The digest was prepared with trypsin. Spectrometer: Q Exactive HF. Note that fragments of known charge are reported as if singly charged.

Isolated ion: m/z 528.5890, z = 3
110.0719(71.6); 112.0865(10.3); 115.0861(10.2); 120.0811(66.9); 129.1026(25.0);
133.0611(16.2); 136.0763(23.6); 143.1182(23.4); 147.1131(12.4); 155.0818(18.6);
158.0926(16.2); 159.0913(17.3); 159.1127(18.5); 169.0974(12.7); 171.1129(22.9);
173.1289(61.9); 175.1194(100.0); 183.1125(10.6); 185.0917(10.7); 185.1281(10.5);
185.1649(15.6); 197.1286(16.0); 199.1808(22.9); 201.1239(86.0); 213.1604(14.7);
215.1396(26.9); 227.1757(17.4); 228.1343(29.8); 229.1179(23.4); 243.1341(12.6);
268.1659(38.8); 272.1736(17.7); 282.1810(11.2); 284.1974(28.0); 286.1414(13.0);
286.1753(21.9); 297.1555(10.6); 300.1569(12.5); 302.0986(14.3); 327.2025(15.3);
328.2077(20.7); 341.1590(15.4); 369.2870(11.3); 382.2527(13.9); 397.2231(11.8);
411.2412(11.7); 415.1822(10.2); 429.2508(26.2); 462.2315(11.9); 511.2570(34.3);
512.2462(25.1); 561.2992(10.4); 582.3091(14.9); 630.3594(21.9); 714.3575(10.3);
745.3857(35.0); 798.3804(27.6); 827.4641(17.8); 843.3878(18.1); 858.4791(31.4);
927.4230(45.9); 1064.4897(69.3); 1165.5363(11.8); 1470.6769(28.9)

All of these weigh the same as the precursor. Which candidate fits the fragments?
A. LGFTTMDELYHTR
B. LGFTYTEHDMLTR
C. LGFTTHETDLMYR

LGFTTHETDLMYR, option C. Matched b and y ions per candidate: 5 for A, 4 for B and 8 for C.

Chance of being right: 99%
Ion assignments: 110.07 [Imm-H] | 112.09 [Imm-R-NH3] | 120.08 [Imm-F] | 136.08 [Imm-Y] | 143.12 [a2+] | 158.09 [y1-NH3+] | 171.11 [b2+] | 175.12 [y1+] | 582.31 [y4+] | 798.38 [y6+] | 927.42 [y7+] | 1064.49 [y8+] | 1165.54 [y9+] | 1470.68 [y12+]